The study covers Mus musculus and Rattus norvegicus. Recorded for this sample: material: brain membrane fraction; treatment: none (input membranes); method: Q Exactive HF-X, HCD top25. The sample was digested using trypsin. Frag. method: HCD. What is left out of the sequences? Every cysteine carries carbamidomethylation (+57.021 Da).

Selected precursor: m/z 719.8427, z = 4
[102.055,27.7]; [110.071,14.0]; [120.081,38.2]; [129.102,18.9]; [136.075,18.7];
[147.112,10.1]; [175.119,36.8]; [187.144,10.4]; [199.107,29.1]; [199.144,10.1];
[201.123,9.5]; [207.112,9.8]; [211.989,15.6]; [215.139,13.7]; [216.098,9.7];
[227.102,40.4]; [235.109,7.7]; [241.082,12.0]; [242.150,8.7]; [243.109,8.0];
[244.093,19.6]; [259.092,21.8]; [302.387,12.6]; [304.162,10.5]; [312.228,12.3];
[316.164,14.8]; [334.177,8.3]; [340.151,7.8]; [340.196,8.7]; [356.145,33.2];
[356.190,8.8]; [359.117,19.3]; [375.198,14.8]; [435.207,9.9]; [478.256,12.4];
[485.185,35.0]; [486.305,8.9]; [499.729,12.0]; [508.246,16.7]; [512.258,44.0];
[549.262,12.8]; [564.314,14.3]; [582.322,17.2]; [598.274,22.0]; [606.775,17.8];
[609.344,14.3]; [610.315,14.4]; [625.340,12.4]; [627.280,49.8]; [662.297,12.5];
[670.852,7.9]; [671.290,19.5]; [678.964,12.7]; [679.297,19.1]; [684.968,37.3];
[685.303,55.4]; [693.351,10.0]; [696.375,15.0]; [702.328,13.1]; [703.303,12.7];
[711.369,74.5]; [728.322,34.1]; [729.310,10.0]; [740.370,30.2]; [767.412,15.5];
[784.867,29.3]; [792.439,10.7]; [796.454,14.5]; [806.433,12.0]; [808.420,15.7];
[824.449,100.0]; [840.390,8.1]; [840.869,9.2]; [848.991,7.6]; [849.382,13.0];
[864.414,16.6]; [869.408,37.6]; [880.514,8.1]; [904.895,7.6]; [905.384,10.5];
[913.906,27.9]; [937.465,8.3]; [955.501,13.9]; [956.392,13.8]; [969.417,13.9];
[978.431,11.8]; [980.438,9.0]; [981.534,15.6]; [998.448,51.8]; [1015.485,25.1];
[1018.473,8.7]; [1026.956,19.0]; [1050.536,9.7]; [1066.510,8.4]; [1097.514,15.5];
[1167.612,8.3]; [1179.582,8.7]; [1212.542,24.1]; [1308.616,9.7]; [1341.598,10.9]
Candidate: LTQKE(-h2o)EIPEEELNEDVEEIDHAER
Posterior probability: 0.65
Alternatives: LTQKEE(-h2o)IPEEELNEDVEEIDHAER, 0.10; LT(-h2o)QKEEIPEEELNEDVEEIDHAER, 0.10
Localization is not certain.
Neutral mass: 2875.342 Da
Peak labels, assuming the first: 102.055 immonium E, 110.071 immonium H, 175.119 y1, 187.144 a2, 199.107 internal-PE-CO, 215.139 b2, 216.098 internal-NE-CO, 227.102 internal-PE, 241.082 internal-E(-h2o)E, 244.093 internal-NE, 259.092 internal-EE, 304.162 y2, 356.145 internal-PEE, 356.190 b6(2+), 359.117 internal-NED, 375.198 y3, 435.207 y7(2+), 485.185 internal-PEEE, 499.729 y8(2+), 512.258 y4, 549.262 y9(2+), 564.314 b5-H2O, 582.322 b5, 598.274 y10-NH3(2+), 606.775 y10(2+), 627.280 y5, 662.297 y11-H2O(2+), 671.290 y11(2+), 684.968 y17(3+), 685.303 y17(3+) 13C, 693.351 b6-H2O, 711.369 b6, 728.322 y12(2+), 740.370 y6, 784.867 y13(2+), 796.454 a7, 806.433 b7-H2O, 824.449 b7, 840.390 y14-H2O(2+), 840.869 y14-NH3(2+), 849.382 y14(2+), 869.408 y7, 904.895 y15-H2O(2+), 905.384 y15-NH3(2+), 913.906 y15(2+), 969.417 y16-H2O(2+), 978.431 y16(2+), 980.438 y8-H2O, 998.448 y8, 1026.956 y17(2+), 1050.536 b9, 1097.514 y9, 1179.582 b10, 1212.542 y10, 1308.616 b11, 1341.598 y11